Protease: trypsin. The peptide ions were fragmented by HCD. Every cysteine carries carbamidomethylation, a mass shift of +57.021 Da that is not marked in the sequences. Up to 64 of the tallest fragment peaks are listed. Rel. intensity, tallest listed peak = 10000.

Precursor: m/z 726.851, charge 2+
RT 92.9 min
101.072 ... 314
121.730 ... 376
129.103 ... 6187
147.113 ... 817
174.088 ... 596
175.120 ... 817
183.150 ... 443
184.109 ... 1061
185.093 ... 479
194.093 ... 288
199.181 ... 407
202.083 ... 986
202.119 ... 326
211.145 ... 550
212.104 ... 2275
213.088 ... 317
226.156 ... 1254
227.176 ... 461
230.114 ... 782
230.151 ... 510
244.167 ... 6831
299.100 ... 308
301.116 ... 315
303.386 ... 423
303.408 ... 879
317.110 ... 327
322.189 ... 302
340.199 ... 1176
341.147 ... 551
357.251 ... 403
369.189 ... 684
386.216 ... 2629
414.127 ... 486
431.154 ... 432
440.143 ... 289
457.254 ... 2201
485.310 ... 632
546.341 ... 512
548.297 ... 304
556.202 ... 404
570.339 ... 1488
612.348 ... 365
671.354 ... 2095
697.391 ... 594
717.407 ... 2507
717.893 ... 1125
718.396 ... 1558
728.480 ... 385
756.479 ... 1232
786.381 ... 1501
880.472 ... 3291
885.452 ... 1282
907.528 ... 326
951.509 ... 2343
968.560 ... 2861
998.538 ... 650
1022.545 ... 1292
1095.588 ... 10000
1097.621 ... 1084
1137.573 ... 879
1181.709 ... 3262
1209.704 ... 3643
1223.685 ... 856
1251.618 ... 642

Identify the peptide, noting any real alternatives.
NSNDAAYFLAPNR
Confidence: firm

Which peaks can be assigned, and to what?
| m/z | ion |
|---|---|
| 174.088 | a2 |
| 175.120 | y1 |
| 202.083 | b2 |
| 299.100 | b3-17 |
| 301.116 | NDA internal |
| 317.110 | SND internal |
| 369.189 | y3-17 |
| 386.216 | y3 |
| 414.127 | b4-17 |
| 431.154 | b4 |
| 457.254 | y4 |
| 556.202 | b6-17 |
| 570.339 | y5 |
| 717.407 | y6 |
| 880.472 | y7 |
| 951.509 | y8 |
| 1022.545 | y9 |
| 1137.573 | y10 |
| 1251.618 | y11 |
Probably co-isolated: ILYRPIPDQLPK (2+, m/z 726.94): y1 147.113, b2 227.176, y2 244.167, y3 357.251, y4 485.310, b4 546.341, y6 697.391, b6 756.479, y8 907.528, b8 968.560, b10 1209.704